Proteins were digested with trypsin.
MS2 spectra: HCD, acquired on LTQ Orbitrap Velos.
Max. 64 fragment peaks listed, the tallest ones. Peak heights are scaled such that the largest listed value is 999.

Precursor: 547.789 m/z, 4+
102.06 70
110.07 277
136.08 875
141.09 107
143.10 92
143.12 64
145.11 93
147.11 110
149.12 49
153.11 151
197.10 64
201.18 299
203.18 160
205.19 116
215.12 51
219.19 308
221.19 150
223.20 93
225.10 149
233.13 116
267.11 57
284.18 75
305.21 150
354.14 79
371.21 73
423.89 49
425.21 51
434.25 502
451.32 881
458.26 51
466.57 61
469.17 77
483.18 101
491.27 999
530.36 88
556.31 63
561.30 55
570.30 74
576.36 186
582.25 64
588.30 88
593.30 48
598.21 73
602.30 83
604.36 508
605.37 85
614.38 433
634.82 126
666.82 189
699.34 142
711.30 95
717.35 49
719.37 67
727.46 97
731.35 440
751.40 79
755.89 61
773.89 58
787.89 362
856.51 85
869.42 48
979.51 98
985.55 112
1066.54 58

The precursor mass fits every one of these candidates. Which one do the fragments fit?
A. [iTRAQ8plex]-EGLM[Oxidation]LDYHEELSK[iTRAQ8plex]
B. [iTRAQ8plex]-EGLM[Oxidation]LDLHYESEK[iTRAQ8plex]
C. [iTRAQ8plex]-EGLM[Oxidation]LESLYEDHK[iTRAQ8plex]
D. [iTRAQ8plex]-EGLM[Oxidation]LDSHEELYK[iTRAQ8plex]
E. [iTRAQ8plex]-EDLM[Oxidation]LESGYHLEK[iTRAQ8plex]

Option D.

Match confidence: 99%
Annotated peaks: 451.32 y1 +K[iTRAQ8plex], 614.38 y2 +Y, 727.46 y3 +L, 856.51 y4 +E, 985.55 y5 +E, 719.37 y9^2, 434.25 b1 +[iTRAQ8plex]-E, 491.27 b2 +G, 604.36 b3 +L, 751.40 b4 +M[Oxidation], 979.51 b6 +LD, 1066.54 b7 +S, 602.30 b8^2 +H, 666.82 b9^2 +E, 731.35 b10^2 +E, 787.89 b11^2 +L, 869.42 b12^2 +Y, 593.30 b8-18^2, 576.36 a3, 197.10 internal SH-28, 225.10 internal SH, 267.11 internal HE, 354.14 internal SHE, 469.17 internal DSHE, 483.18 internal SHEE, 102.06 imm(E), 110.07 imm(H), 136.08 imm(Y), 305.21 tag ion, 605.37 b3 M+1